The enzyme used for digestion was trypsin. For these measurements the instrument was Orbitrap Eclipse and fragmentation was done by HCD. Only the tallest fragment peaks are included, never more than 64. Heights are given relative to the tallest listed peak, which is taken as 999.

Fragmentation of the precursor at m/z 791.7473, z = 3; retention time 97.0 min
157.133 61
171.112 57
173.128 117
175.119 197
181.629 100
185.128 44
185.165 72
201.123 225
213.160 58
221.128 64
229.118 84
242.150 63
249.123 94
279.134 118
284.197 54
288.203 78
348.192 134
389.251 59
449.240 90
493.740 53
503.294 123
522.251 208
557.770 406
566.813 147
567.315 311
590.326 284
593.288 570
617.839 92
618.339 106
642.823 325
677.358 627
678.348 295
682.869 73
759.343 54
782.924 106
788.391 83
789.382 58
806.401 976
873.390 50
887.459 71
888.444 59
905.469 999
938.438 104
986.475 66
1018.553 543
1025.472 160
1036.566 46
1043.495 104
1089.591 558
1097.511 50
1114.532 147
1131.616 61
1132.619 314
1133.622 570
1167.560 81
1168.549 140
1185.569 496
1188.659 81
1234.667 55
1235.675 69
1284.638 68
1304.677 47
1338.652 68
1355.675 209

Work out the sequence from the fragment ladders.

Precursor (3+) at m/z 791.7473: neutral mass 2372.220 Da.

Reading the y ions from the C-terminus, with water plus a proton (19.018) as the start:
y1 175.119: +156.101 = R
y2 288.203: +113.084 = L/I
y3 389.251: +101.048 = T
y4 503.294: +114.043 = N
y5 590.326: +87.032 = S
y6 677.358: +87.032 = S
y7 806.401: +129.043 = E
y8 905.469: +99.068 = V
y9 1018.553: +113.084 = L/I
y10 1089.591: +71.038 = A
y11 1188.659: +99.068 = V
What is left from the last y ion to MH+: 1184.57 = a gap of unknown composition

Take a proton (1.007) as the start and read the b series from the N-terminus:
b(n) 759.343: +758.336 = a gap of unknown composition
b(n) 873.390: +114.047 = N
b(n) 986.475: +113.085 = L/I
b(n) 1043.495: +57.020 = G
b(n) 1114.532: +71.037 = A
b(n) 1185.569: +71.037 = A
b(n) 1284.638: +99.069 = V
b(n) 1355.675: +71.037 = A

From these steps alone: [758.336 Da]NLGAAVALVESSNTLR. L stands for leucine or isoleucine, which have the same mass.

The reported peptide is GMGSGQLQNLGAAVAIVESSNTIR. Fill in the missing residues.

Gap 758.336 -> GMGSGQLQ (758.338)
Total: 2372.212 Da calculated, 2372.220 Da from the precursor.

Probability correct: 0.99
Assignments: 905.47 (y8); 806.40 (y7); 677.36 (y6); 1089.59 (y10); 1018.55 (y9); 1185.57 (b13); 590.33 (y5); 201.12 (int. VE-28); 1355.68 (b15); 175.12 (y1); 1114.53 (b12); 1168.55 (b13-17); 503.29 (y4); 1043.50 (b11); 229.12 (int. VE); 788.39 (y7-18); 1188.66 (y11); 1167.56 (b13-18); 288.20 (y2); 185.17 (int. IV-28); 887.46 (y8-18); 1284.64 (b14); 1338.65 (b15-17); 986.48 (b10); 242.15 (int. QL); 157.13 (int. AI-28); 888.44 (y8-17); 389.25 (y3); 789.38 (y7-17); 213.16 (int. IV); 171.11 (int. LG); 284.20 (int. VAI); 759.34 (b8); 1097.51 (b12-17); 873.39 (b9); 185.13 (int. AI)